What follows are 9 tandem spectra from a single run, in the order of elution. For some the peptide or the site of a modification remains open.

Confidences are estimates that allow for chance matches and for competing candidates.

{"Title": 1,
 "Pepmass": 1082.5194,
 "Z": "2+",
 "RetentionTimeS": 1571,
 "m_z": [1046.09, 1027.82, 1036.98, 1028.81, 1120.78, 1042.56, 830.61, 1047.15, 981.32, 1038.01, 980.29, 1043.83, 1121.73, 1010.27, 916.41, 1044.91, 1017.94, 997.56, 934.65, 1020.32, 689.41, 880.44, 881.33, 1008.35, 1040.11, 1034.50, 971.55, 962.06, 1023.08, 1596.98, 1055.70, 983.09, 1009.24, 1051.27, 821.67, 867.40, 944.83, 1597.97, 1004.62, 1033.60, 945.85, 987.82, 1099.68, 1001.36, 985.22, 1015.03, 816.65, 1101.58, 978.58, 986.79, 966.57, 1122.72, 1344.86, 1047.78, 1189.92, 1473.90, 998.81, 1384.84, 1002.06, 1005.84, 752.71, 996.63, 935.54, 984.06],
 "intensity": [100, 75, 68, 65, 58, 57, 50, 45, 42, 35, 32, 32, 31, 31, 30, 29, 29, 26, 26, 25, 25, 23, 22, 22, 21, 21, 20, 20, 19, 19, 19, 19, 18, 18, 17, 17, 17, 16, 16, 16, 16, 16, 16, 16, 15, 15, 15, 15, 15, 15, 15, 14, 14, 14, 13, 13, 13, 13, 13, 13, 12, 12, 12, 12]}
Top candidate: AGQGHDVLRADSHEGEVAEGK at M+2 [99%]
Formula: C88H140N30O34 | Source protein: Docking protein 1 (DOK1, Q99704)
Ion assignments: 689.41: y7+, 1042.56: y10+, 1384.84: y13+, 1596.98: y15+, 1046.09: y20++, 934.65: b9+, 1120.78: b11+, 1344.86: b13+, 1473.90: b14+, 830.61: b16++, 980.29: b19++, 935.54: b9+ iso1, 1121.73: b11+ iso1, 1597.97: y15+ iso1

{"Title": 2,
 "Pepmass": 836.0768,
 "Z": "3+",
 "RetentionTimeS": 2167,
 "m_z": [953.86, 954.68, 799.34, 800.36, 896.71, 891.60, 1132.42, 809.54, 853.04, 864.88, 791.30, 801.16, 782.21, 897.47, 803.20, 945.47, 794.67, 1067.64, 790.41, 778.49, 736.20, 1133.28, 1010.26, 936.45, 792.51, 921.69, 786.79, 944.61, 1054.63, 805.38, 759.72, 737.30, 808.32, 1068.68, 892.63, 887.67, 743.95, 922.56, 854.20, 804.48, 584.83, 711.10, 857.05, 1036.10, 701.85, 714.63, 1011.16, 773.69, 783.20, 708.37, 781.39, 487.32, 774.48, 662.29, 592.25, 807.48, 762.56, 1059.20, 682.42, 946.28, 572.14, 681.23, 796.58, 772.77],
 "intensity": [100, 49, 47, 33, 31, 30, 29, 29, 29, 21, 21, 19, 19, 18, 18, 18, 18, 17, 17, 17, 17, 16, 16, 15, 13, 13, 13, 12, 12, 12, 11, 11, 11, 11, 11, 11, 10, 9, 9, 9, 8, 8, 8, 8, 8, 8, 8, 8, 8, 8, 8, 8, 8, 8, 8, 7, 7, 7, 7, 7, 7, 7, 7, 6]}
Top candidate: LEEDIN[Deamidated]SSM[Oxidation]TNSTAASRPPVTLR [60%]; or LEEDINSSM[Oxidation]TN[Deamidated]STAASRPPVTLR [15%]; or LEEDINSSM[Oxidation]TNSTAASRPPVTLR at M+1 [15%]
Source protein: Poly(rC)-binding protein 1 (PCBP1, Q15365)
Ion assignments (best match): 682.42: y6+, 1067.64: y10+, 584.83: y11++, 736.20: y14++, 809.54: y15++, 853.04: y16++, 896.71: y17++, 953.86: y18++, 1132.42: y21++, 487.32: b4+, 791.30: b15++, 1068.68: y10+ iso1

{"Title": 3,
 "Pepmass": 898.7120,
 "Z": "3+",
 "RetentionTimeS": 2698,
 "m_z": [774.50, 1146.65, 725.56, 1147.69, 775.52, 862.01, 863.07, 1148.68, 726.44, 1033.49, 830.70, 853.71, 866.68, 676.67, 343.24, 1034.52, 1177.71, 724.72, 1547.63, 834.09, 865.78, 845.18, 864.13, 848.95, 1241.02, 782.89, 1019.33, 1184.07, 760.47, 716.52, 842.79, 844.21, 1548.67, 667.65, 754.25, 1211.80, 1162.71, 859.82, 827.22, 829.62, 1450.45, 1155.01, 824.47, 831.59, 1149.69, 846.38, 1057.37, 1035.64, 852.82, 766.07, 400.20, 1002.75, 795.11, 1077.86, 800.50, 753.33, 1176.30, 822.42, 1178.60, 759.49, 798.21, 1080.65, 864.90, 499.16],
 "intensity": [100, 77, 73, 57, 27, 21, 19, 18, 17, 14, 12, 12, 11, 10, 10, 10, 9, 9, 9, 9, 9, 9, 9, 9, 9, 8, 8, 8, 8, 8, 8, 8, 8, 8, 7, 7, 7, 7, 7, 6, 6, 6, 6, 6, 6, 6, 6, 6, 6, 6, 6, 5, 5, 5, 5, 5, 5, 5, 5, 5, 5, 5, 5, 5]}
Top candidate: NVNIYRDSAIPVES[Phospho]DT[Phospho]DDEGAPR at M+1 [98%]
Formula: C105H167N31O48P2 | Source protein: 60S ribosomal export protein NMD3 (NMD3, Q96D46)
Ion assignments: 343.24: y3+, 400.20: y4+, 759.49: y7+, 1450.45: y12+, 1547.63: y13+, 774.50: y13++, 830.70: y14++, 866.68: y15++, 760.47: b6+, 1033.49: b9+, 1146.65: b10+, 1176.30: b20++, 1077.86: y19-H3PO4++, 1162.71: b21-H3PO4++, 676.67: y11++ or y12-H3PO4++, 725.56: y13-H3PO4++ or y12++, 865.78: precursor-H3PO4+++, 1034.52: b9+ iso1, 1548.67: y13+ iso1

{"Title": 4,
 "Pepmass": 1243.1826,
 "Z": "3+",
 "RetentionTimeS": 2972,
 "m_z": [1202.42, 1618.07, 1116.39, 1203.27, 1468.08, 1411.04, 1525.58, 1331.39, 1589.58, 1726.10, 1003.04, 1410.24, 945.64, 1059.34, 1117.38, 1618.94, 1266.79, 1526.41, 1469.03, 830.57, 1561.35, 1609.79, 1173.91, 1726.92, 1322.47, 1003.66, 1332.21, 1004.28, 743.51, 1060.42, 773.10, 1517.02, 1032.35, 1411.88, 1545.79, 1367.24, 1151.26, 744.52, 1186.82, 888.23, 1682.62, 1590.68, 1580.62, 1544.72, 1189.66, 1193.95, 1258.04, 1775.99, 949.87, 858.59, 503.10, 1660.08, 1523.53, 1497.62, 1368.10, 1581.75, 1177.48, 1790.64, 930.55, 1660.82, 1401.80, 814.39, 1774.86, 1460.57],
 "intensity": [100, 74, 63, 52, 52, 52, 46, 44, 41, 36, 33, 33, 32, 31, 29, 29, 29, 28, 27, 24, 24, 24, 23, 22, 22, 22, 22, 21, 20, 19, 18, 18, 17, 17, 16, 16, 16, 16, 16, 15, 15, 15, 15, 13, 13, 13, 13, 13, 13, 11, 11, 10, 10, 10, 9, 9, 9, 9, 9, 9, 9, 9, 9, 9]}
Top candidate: M[Oxidation]ESEGGADDSAEEGDLLDDDDN[Deamidated]EDRGDDQLELIK [60%]
Ion assignments: 743.51: y6+, 858.59: y7+, 1186.82: y10+, 1545.79: y13+, 1660.82: y14+, 1775.99: y15+, 1003.66: y17++, 1116.39: y19++, 1173.91: y20++, 1202.42: y21++, 1331.39: y23++, 1367.24: y24++, 1411.04: y25++, 1468.08: y26++, 1525.58: y27++, 1561.35: y28++, 1589.58: y29++, 1618.07: y30++, 1682.62: y31++, 1726.10: y32++, 1151.26: y32+++, 1790.64: y33++, 1401.80: y25-H2O++, 1177.48: b12-H2O+, 888.23: y23+++ or y15++

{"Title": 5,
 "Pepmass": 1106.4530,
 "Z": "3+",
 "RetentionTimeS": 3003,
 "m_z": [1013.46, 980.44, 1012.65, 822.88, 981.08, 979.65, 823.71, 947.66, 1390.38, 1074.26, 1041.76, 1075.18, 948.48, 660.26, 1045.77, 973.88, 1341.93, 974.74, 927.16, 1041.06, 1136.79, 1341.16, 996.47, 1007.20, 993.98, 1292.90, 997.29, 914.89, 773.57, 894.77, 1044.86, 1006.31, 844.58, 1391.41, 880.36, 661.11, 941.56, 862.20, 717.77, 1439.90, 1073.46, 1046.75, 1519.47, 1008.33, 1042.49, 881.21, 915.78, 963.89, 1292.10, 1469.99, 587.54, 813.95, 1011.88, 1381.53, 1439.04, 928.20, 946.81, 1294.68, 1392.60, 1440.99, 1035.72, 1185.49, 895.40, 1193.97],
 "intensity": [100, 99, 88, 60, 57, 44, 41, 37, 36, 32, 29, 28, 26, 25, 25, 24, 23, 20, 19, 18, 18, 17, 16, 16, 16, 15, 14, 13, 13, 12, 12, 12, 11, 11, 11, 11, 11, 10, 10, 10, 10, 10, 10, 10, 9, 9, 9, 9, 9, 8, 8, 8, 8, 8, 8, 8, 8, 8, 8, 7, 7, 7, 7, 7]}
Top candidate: IAPC[Carbamidomethyl]PS[Phospho]QDS[Phospho]LYS[Phospho]DPLDSTSAQAGEGVQRK [50%]; or IAPC[Carbamidomethyl]PS[Phospho]QDS[Phospho]LY[Phospho]SDPLDSTSAQAGEGVQRK [10%]; or IAPC[Carbamidomethyl]PS[Phospho]QDSLY[Phospho]S[Phospho]DPLDSTSAQAGEGVQRK [10%]; or IAPC[Carbamidomethyl]PS[Phospho]QDS[Phospho]LYSDPLDSTS[Phospho]AQAGEGVQRK [5%]
Ion assignments (best match): 587.54: y5+, 773.57: y7+, 844.58: y8+, 717.77: y14++, 822.88: y16++, 880.36: y17++, 963.89: y18++, 1185.49: y21++, 1390.38: y24++, 1439.04: y25++, 1193.97: y22-H3PO4++, 1341.16: y24-H3PO4++, 1294.68: b11-H3PO4+, 1012.65: y27-H3PO4+++ or y26+++, 1074.26: precursor-H3PO4+++

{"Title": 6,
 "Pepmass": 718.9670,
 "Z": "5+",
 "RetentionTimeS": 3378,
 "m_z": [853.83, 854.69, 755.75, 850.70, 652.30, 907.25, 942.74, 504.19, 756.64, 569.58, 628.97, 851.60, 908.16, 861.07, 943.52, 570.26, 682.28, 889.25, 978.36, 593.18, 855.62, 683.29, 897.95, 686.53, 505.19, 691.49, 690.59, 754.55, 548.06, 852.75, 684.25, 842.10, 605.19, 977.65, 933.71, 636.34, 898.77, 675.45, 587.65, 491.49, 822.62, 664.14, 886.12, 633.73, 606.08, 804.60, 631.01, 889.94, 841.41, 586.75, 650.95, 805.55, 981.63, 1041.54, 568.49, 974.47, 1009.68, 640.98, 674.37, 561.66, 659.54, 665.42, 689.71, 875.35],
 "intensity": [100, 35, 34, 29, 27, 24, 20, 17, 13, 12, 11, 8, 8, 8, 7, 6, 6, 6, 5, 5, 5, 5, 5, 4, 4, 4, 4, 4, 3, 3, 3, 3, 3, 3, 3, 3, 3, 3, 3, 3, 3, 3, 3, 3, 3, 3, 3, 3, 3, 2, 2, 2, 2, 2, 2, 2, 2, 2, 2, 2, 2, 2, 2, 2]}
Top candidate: LTDPKEDPIYDEPEGLAPVPPQ[Deamidated]GLYDLPREPK at M+1 [60%]; or LTDPKEDPIYDEPEGLAPVPPQGLYDLPREPK at M+2 [20%]
Ion assignments (best match): 755.75: y13++, 853.83: y15++, 850.70: b15++, 907.25: b16++, 942.74: b17++

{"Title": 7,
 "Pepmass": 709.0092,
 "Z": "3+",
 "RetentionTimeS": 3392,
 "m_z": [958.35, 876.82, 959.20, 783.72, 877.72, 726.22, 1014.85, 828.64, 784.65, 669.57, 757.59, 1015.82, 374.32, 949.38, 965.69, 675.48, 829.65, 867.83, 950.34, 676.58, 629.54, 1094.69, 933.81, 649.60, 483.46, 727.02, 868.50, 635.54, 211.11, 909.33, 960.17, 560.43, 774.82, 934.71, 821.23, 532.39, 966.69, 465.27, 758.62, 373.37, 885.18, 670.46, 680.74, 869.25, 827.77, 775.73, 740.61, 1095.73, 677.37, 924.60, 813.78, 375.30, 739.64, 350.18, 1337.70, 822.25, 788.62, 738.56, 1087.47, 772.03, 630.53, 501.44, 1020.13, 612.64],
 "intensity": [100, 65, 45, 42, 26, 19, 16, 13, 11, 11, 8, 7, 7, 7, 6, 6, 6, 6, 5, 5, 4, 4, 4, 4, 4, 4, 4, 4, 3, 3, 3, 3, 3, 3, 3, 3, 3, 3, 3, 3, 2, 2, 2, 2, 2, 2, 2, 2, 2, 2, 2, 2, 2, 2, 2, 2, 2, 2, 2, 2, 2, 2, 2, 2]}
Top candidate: PLYWDLY[Phospho]EHAQQQLLK [99%]
Formula: C97H142N23O29P | Source protein: Docking protein 1 (DOK1, Q99704)
Ion assignments: 373.37: y3+, 501.44: y4+, 629.54: y5+, 757.59: y6+, 828.64: y7+, 965.69: y8+, 1094.69: y9+, 1337.70: y10+, 669.57: y10++, 726.22: y11++, 783.72: y12++, 958.35: y14++, 1014.85: y15++, 374.32: b3+, 560.43: b4+, 675.48: b5+, 649.60: b9++, 532.39: a4+, 876.82: y13++ or b13++, 375.30: b3+ iso1, 630.53: y5+ iso1, 758.62: y6+ iso1, 829.65: y7+ iso1, 966.69: y8+ iso1, 1095.73: y9+ iso1

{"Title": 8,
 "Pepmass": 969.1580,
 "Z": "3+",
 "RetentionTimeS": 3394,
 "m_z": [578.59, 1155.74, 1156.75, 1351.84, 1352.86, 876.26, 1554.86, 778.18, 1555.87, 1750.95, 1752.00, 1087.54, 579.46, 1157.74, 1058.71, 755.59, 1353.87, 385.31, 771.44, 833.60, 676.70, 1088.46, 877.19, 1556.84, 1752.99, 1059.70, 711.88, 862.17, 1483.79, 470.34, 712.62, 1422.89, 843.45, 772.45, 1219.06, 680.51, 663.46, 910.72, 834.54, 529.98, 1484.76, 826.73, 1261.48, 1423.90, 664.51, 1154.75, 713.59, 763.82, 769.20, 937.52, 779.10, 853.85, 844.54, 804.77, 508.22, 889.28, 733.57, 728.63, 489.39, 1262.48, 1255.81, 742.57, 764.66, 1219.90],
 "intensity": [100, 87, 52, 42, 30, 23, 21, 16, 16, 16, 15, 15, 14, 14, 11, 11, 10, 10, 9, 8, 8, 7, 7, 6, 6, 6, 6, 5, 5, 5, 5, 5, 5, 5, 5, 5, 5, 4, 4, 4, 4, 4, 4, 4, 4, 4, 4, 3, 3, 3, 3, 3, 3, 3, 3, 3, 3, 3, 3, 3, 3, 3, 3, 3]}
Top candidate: PKEDPIYDEPEGLAPVPPQGLYDLPR [90%]
Formula: C133H201N31O42 | Source protein: Docking protein 1 (DOK1, Q99704)
Ion assignments: 385.31: y3+, 833.60: y7+, 1058.71: y9+, 529.98: y9++, 1155.74: y10+, 578.59: y10++, 1351.84: y12+, 676.70: y12++, 1422.89: y13+, 470.34: b4+, 680.51: b6+, 843.45: b7+, 1087.54: b9+, 1483.79: b13+, 742.57: b13++, 1554.86: b14+, 778.18: b14++, 826.73: b15++, 1750.95: b16+, 876.26: b16++, 733.57: b13-H2O++, 834.54: y7+ iso1, 844.54: b7+ iso1, 1059.70: y9+ iso1, 1088.46: b9+ iso1, 1156.75: y10+ iso1, 1352.86: y12+ iso1, 1423.90: y13+ iso1, 1484.76: b13+ iso1, 1555.87: b14+ iso1, 1752.00: b16+ iso1

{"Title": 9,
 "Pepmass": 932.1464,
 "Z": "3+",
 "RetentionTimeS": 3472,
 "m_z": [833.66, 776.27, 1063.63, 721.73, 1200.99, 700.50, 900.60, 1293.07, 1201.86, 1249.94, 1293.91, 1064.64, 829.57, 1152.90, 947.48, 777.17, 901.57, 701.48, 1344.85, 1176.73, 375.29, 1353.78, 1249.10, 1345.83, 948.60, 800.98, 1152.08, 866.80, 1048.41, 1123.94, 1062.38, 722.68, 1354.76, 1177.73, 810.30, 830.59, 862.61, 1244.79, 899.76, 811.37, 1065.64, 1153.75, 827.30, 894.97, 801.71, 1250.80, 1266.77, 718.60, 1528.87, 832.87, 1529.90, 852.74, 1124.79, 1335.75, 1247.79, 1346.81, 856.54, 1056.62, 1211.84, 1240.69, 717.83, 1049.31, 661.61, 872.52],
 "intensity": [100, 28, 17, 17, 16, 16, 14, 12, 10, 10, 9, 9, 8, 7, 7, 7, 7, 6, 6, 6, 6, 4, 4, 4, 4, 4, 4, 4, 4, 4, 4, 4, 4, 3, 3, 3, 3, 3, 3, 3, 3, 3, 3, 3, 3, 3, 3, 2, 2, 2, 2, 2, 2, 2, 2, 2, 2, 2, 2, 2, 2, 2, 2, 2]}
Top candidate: LPSPPGPQELLDSPPALYAEPLDSLR plus a sodium ion in place of a proton (+21.982 Da), site not determined [90%]
Source protein: Docking protein 1 (DOK1, Q99704)
Ion assignments: 375.29: y3+, 700.50: y6+, 829.57: y7+, 900.60: y8+, 1063.63: y9+, 1176.73: y10+, 1247.79: y11+, 1344.85: y12+, 721.73: y13++, 1528.87: y14+, 1152.08: y21++, 1200.99: y22++, 1293.07: y24++, 1266.77: b12+, 1353.78: b13+, 1335.75: b13-H2O+, 800.98: b16-H2O++, 701.48: y6+ iso1, 830.59: y7+ iso1, 901.57: y8+ iso1, 1064.64: y9+ iso1, 1177.73: y10+ iso1, 1345.83: y12+ iso1, 1354.76: b13+ iso1

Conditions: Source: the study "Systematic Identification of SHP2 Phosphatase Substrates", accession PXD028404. Sample organism: Homo sapiens. The study identifies direct substrates of the tyrosine phosphatase SHP2 (PTPN11) by combining three phosphoproteomic experiments in SHP2-knockout HEK293 cells re-expressing wild-type or substrate-trapping (C459S/D425A) SHP2 after EGF stimulation. The experiments are pull-down of the trapping mutant complex, global phosphotyrosine profiling, and an in vitro dephosphorylation assay of vanadate-released trapped substrates. DOK1 pull-downs were used for validation. Sample details: strain: HEK293 SHP2 knockout; material: cells; genotype: SHP2 C459S/D425A substrate-trapping mutant; treatment: EGF. Protein cleavage by trypsin. MS instrument: LTQ Orbitrap Velos | fragmentation: CID. Fragment tolerance: 0.5 m/z.